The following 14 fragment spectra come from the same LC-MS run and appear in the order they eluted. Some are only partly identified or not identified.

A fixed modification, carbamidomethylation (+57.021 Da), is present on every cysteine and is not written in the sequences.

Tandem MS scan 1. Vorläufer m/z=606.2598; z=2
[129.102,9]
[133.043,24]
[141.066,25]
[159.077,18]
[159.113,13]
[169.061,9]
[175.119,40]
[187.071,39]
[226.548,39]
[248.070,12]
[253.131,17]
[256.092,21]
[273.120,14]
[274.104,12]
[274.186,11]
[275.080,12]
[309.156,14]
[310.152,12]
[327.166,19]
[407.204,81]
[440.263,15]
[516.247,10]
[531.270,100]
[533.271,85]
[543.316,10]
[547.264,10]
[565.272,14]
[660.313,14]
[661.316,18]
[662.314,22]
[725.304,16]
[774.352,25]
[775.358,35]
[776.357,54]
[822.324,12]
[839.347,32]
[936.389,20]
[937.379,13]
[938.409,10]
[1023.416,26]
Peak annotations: {"y2": 253.131, "y3": 310.152, "y4": 407.204, "y6": 565.272, "y7": 725.304, "y8": 839.347, "y9": 938.409, "b2": 187.071, "b3": 274.104, "y6-H2O": 547.264, "y8-NH3": 822.324, "b2-H2O": 169.061, "b3-H2O": 256.092, "a2": 159.077, "C(cam) immonium": 133.043}
Interpretation: EGSVNCGTPGPH [99%]
Bonds covered: 8 of 11; Species: Fervidobacterium pennivorans

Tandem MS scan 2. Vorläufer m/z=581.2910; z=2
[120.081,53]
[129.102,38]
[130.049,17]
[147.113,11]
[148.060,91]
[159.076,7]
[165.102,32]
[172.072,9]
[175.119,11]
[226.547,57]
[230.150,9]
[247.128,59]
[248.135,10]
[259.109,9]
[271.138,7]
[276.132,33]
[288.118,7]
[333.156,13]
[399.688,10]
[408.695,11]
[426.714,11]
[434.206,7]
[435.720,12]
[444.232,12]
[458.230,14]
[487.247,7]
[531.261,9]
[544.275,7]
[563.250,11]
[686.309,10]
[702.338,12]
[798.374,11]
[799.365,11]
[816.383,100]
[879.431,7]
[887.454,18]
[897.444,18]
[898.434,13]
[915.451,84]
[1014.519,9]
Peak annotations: {"y1": 148.060, "y2": 247.128, "b2": 230.150, "b5": 487.247, "b6": 544.275, "b8": 702.338, "b9": 816.383, "b9++": 408.695, "b10": 915.451, "b10++": 458.230, "b11": 1014.519, "y1-H2O": 130.049, "b9-H2O": 798.374, "b9-H2O++": 399.688, "b10-H2O": 897.444, "a10": 887.454, "int GT": 159.076, "int GN": 172.072, "int GNV": 271.138}
Interpretation: TKGEAGTGNVVE [99%]
Bonds covered: 7 of 11; Species: Fervidobacterium pennivorans

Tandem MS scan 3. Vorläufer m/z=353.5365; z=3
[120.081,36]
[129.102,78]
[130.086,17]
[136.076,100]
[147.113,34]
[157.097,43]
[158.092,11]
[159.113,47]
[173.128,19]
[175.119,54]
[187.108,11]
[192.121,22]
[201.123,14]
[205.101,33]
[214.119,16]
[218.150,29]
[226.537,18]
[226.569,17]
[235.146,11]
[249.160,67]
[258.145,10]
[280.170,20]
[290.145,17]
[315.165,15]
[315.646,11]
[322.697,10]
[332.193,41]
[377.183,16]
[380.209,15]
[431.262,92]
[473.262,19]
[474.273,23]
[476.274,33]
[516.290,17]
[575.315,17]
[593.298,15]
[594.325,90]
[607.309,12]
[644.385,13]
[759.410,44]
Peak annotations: {"y1": 175.119, "y4": 516.290, "y5": 644.385, "y5++": 322.697, "y6": 759.410, "y6++": 380.209, "y8++": 473.262, "b2": 201.123, "y1-NH3": 158.092, "a2": 173.128}
Interpretation: ISVDKNNLR [99%]
Bonds covered: 6 of 8; Species: Fervidobacterium pennivorans

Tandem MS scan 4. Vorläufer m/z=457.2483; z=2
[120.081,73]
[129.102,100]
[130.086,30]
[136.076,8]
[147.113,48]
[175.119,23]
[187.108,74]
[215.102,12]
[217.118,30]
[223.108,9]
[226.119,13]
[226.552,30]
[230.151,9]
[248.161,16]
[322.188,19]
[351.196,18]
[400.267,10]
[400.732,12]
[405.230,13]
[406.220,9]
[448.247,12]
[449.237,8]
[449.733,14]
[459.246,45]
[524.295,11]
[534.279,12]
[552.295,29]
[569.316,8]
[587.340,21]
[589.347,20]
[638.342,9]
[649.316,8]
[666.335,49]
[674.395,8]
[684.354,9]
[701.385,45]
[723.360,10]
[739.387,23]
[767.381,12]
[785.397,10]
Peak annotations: {"y1": 147.113, "y2": 248.161, "b3": 405.230, "b4": 552.295, "b5": 666.335, "b6": 767.381, "y1-H2O": 129.102, "y1-NH3": 130.086, "y2-H2O": 230.151, "y6-H2O": 739.387, "b4-H2O": 534.279, "b5-NH3": 649.316, "a4": 524.295, "a5": 638.342, "prec-H2O++": 448.247, "F immonium": 120.081}
Interpretation: RFTFNTK [95%]
Bonds covered: 4 of 6; Species: Fervidobacterium pennivorans

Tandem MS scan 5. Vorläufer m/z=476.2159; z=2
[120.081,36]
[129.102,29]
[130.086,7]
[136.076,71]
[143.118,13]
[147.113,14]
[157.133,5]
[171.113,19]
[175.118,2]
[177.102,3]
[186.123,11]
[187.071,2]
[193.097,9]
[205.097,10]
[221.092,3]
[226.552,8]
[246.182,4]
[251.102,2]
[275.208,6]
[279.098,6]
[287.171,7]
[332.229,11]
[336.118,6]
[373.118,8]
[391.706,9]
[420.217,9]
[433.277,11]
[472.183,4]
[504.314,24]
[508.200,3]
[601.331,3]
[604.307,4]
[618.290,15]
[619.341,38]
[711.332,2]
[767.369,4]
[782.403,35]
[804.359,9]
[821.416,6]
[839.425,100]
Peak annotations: {"y1": 147.113, "y2": 246.182, "y5": 618.290, "y7": 804.359, "b2": 205.097, "y1-H2O": 129.102, "y1-NH3": 130.086, "a2": 177.102, "F immonium": 120.081}
Interpretation: FGEPCDVK [85%] / other [15%]
Bonds covered: 5 of 7; Species: Fervidobacterium pennivorans

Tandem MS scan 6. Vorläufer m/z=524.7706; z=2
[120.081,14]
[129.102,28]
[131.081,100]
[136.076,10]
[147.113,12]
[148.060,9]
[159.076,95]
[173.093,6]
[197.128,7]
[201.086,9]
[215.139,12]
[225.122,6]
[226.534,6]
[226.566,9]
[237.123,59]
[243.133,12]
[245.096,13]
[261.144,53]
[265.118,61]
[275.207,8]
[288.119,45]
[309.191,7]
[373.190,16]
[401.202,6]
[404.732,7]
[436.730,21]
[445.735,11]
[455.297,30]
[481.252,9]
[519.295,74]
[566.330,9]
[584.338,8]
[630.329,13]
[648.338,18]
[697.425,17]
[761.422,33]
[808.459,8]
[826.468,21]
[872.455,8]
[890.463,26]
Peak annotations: {"y1": 147.113, "y2": 275.207, "y4": 519.295, "y5": 648.338, "y6": 761.422, "y7": 890.463, "y7++": 445.735, "y8++": 481.252, "b2": 159.076, "b3": 288.119, "b4": 401.202, "y1-H2O": 129.102, "y4-CH4SO": 455.297, "y5-CH4SO": 584.338, "y5-H2O": 630.329, "y6-CH4SO": 697.425, "y7-CH4SO": 826.468, "y7-H2O": 872.455, "y7-H2O++": 436.730, "a2": 131.081, "int AE-CO": 173.093, "int AE": 201.086, "int EL-CO": 215.139, "int EL-H2O": 225.122, "int EL": 243.133, "int PM[Oxidation]": 245.096, "int PM[Oxidation]K": 373.190}
Interpretation: SAELEPM[Oxidation]KK [98%]
Bonds covered: 7 of 8; Species: Fervidobacterium pennivorans

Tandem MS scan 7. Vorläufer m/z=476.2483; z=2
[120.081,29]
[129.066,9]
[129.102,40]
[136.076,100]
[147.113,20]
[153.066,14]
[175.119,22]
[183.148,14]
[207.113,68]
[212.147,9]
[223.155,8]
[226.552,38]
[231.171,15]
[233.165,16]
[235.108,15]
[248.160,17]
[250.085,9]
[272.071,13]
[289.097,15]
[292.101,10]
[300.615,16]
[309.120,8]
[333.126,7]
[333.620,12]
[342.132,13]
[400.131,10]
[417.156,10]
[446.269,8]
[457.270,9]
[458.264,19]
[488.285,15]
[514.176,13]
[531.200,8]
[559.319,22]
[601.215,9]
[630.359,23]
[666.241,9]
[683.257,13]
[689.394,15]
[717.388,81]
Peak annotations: {"y1": 175.119, "y4": 488.285, "y5": 559.319, "y6": 630.359, "y7": 717.388, "b2": 235.108, "a2": 207.113, "Y immonium": 136.076}
Interpretation: AYSAAELAR [99%]
Bonds covered: 5 of 8; Species: Fervidobacterium pennivorans

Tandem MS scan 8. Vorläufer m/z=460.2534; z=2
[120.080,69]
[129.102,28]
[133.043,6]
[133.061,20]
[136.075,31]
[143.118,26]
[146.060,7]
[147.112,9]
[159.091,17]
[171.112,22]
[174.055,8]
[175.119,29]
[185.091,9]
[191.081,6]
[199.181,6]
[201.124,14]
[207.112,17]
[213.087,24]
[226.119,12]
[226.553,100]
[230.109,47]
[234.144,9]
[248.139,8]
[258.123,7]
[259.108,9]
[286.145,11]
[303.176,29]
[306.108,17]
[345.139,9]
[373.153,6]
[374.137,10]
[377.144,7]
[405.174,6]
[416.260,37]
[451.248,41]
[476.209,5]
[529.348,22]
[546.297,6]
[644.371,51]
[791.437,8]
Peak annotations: {"y1": 175.119, "y2": 303.176, "y3": 416.260, "y4": 529.348, "y5": 644.371, "y6": 791.437, "b2-H2O": 258.123, "b2-NH3": 259.108, "b3-H2O": 373.153, "b3-NH3": 374.137, "a2": 248.139, "prec-H2O++": 451.248, "F immonium": 120.080}
Interpretation: QFDLLQR [99%]
Bonds covered: 6 of 6; Species: Fervidobacterium pennivorans

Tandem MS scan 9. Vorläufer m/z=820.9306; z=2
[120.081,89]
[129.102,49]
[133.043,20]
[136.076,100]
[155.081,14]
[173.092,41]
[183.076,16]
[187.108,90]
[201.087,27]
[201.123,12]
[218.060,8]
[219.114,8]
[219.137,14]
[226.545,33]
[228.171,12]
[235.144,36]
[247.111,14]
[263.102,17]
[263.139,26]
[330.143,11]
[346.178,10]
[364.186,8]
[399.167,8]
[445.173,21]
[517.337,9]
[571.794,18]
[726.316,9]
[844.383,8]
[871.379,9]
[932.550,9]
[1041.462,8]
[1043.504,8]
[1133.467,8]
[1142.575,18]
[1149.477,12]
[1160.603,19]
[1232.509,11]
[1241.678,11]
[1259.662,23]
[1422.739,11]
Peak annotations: {"y2": 219.137, "b2": 228.171, "b12": 1160.603, "b13": 1259.662, "b14": 1422.739, "y2-H2O": 201.123, "y3-H2O": 364.186, "b12-H2O": 1142.575, "b12-H2O++": 571.794, "b13-H2O": 1241.678, "Y immonium": 136.076}
Interpretation: VKAPYDGAGSLTVYVT [85%] / other [15%]
Bonds covered: 4 of 15; Species: Fervidobacterium pennivorans

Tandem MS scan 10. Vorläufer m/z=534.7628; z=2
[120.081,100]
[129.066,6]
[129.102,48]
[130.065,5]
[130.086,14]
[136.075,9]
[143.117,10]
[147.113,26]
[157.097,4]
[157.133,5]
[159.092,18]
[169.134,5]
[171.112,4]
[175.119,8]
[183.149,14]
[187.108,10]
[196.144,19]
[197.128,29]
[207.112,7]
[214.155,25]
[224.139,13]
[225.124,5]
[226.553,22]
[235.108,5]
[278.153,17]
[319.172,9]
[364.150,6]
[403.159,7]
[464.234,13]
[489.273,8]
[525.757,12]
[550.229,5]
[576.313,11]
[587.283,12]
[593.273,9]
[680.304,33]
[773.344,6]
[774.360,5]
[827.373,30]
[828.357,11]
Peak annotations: {"y1": 147.113, "y2": 278.153, "y3": 464.234, "y4": 593.273, "y5": 680.304, "y6": 827.373, "y1-H2O": 129.102, "y1-NH3": 130.086, "b2-H2O": 224.139, "b2-NH3": 225.124, "b5-H2O": 587.283, "a2": 214.155, "prec-H2O++": 525.757, "int FS-CO": 207.112, "int FS": 235.108, "int FSE": 364.150, "int SEW": 403.159, "int FSEW": 550.229, "F immonium": 120.081, "W immonium": 159.092}
Interpretation: QLFSEWMK [99%]
Bonds covered: 6 of 7; Species: Fervidobacterium pennivorans

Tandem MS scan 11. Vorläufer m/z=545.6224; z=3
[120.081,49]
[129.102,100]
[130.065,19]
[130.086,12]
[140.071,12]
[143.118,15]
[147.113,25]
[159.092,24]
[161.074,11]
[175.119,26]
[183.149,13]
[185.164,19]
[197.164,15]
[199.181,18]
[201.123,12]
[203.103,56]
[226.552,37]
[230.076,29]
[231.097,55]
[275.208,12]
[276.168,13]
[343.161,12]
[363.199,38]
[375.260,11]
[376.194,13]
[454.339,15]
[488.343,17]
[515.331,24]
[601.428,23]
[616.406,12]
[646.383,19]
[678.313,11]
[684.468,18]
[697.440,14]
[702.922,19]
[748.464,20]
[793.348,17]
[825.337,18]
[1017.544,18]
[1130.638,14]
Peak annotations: {"y1": 175.119, "y2": 276.168, "y3": 363.199, "y6": 825.337, "b4": 454.339, "b6": 697.440, "W immonium": 159.092}
Interpretation: KVIIWGIDEW[Dioxidation]STR [35%] / KVIIW[Dioxidation]GIDEWSTR [25%] / other [40%]

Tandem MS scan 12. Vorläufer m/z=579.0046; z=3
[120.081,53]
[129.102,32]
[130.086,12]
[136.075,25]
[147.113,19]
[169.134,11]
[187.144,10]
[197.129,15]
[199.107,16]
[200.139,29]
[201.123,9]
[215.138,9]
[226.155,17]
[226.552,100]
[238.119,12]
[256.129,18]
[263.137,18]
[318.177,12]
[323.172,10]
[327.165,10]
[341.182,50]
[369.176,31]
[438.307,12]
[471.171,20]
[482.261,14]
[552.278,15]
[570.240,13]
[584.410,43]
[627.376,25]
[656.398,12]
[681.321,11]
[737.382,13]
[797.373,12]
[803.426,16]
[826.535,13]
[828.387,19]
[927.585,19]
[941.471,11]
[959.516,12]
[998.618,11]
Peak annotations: {"y1": 147.113, "y5": 584.410, "y7": 826.535, "y8": 927.585, "y9": 998.618, "y12++": 627.376, "b4": 369.176, "b5": 482.261, "b8": 737.382, "y1-H2O": 129.102, "y1-NH3": 130.086, "a4": 341.182, "int PSA-H2O": 238.119, "int PSA": 256.129, "int PSAA": 327.165, "int PKLV": 438.307}
Interpretation: DGT[Dehydrated]LIPSAATEIPKLVK [20%] / D[Dehydrated]GTLIPSAATEIPKLVK [15%] / other [65%]

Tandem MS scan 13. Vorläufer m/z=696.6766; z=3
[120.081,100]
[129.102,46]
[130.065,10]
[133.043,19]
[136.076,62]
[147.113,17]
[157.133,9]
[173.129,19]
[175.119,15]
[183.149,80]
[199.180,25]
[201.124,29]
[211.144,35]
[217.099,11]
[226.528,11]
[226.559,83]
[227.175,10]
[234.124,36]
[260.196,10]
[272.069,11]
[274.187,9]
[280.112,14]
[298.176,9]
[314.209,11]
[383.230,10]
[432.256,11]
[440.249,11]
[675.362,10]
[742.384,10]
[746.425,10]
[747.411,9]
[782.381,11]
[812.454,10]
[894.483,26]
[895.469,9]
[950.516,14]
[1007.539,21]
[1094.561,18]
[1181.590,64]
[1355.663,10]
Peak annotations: {"y1": 147.113, "y2": 260.196, "y6": 812.454, "y11": 1355.663, "y12++": 742.384, "y1-H2O": 129.102, "a2": 234.124, "F immonium": 120.081, "Y immonium": 136.076}
Interpretation: NFDDIKEGDELEFYIIK [85%] / other [15%]
Bonds covered: 5 of 16; Species: Fervidobacterium pennivorans

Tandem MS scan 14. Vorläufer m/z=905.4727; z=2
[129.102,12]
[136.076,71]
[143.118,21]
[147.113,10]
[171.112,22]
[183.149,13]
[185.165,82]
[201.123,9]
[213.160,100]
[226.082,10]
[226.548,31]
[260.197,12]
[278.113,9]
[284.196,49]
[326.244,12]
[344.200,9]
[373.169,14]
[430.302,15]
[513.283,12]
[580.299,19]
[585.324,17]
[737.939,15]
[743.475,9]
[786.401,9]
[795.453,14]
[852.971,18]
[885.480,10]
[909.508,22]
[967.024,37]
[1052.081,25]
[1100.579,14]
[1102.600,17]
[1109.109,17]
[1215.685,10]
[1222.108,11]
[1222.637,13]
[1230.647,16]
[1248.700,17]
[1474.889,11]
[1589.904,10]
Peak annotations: {"y4": 513.283, "b2": 213.160, "b3": 326.244, "a2": 185.165}
Interpretation: VLIVDGDEVSQAAPHLF [30%] / VLIVDGDEVSQAAPHIF [30%] / other [40%]

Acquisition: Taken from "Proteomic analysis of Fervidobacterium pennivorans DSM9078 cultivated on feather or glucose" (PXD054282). Sample origin: Fervidobacterium pennivorans DSM 9078. Proteins were extracted by bead-beating, briefly run into SDS-PAGE as a single band, alkylated and digested with trypsin. Peptides were analysed on an Orbitrap Exploris 480 in data-dependent mode and quantified by spectral counting. The proteins were cleaved with trypsin. Instrument: Orbitrap Exploris 480.